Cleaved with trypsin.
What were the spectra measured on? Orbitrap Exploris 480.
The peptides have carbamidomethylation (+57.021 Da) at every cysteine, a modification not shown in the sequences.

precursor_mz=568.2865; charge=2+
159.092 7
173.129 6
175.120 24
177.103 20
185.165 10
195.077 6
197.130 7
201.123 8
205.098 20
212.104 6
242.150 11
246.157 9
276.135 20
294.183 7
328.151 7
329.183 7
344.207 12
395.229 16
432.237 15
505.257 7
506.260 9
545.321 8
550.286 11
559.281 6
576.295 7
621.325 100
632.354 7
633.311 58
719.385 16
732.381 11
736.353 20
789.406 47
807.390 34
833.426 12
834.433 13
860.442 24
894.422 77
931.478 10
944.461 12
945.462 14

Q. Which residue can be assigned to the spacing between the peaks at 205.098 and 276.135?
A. Taking the difference yields 71.037, in agreement with alanine (A), residue mass 71.037.

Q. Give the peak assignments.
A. 175.12 y(1) +R, 246.16 y(2) +A, 505.26 y(4) +VC, 576.30 y(5) +A, 633.31 y(6) +G, 732.38 y(7) +V, 789.41 y(8) +G, 860.44 y(9) +A, 931.48 y(10) +A, 205.10 b(2) +GF, 276.14 b(3) +A, 177.10 a(2), 559.28 p-H2O++

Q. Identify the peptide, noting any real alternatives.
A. GFAAGVGAVCAR (very strong, 99%)

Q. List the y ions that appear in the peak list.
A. y1, y2, y4, y5, y6, y7, y8, y9 and y10.

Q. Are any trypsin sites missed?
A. Zero.